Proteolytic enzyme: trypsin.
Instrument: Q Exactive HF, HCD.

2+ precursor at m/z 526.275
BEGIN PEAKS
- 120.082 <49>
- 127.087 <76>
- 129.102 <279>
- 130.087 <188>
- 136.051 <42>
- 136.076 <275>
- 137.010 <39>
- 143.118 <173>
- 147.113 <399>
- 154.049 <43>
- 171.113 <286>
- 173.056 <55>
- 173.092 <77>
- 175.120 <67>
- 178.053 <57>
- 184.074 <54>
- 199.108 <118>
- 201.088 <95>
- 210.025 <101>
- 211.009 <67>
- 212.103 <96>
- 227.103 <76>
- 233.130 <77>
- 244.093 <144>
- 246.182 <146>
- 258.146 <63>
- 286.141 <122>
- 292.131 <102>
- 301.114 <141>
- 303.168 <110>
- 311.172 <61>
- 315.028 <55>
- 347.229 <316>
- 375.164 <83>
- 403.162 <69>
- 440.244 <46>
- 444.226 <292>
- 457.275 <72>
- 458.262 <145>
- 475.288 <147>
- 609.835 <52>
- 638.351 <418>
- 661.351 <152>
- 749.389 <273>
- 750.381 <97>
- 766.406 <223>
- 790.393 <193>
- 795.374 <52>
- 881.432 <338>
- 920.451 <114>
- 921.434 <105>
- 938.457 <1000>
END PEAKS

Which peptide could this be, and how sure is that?
  LGDQYQTVK	confident

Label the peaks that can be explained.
[(938.457, "y8"), (638.351, "y5"), (147.113, "y1"), (881.432, "y7"), (347.229, "y3"), (171.113, "b2"), (129.102, "y1-H2O"), (136.076, "imm(Y)"), (749.389, "y6-NH3"), (766.406, "y6"), (130.087, "y1-NH3"), (143.118, "a2"), (475.288, "y4"), (246.182, "y2"), (458.262, "y4-NH3"), (244.093, "internal-DQ"), (301.114, "internal-GDQ"), (286.141, "b3"), (920.451, "y8-H2O"), (921.434, "y8-NH3"), (292.131, "internal-QY"), (457.275, "y4-H2O"), (258.146, "a3"), (173.056, "internal-GD")]

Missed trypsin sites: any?
No site was missed.

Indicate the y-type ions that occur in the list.
y1, y2, y3, y4, y5, y6, y7 and y8.